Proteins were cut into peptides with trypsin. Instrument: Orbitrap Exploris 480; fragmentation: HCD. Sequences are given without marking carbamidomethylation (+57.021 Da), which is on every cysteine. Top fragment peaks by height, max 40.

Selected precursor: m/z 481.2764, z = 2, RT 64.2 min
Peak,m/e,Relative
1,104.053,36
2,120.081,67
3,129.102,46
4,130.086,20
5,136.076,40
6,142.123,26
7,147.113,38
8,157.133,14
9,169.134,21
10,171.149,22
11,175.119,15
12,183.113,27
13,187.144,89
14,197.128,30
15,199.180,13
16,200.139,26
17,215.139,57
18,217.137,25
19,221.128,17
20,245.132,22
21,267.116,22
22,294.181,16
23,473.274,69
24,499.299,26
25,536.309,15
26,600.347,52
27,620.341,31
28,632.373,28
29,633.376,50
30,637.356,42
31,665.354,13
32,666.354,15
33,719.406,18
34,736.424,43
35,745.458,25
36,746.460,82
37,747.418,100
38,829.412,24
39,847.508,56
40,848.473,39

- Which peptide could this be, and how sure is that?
  - LTFTINPR [0.99]

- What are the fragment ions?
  {"imm(F)": 120.081, "y1": 175.119, "a2": 187.144, "b2-H2O": 197.128, "b2": 215.139, "y4": 499.299, "y5": 600.347, "y6": 747.418}